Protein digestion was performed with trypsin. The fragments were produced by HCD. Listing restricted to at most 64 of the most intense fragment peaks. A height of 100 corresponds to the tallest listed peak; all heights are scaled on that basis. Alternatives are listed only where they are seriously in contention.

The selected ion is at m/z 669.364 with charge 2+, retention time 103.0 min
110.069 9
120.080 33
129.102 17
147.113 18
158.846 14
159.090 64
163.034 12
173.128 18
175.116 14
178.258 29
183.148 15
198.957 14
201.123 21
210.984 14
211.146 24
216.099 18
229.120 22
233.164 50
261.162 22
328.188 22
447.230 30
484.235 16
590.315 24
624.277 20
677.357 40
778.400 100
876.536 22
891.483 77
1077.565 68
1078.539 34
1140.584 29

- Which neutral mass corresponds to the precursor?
  Multiplying (m/z − 1.00728) by 2 gives a neutral mass of 1336.713 Da.

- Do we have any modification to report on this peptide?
  None.

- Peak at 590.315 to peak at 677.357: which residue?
  The spacing of 87.042 matches serine (S), whose residue mass is 87.032.

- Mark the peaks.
  175.12 y1; 590.32 y5; 677.36 y6; 778.40 y7; 891.48 y8; 1077.57 y9; 261.16 b2; 447.23 b3; 233.16 a2; 120.08 imm. F; 159.09 imm. W

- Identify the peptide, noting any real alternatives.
  FLWLTSTINSR
Posterior probability: 99%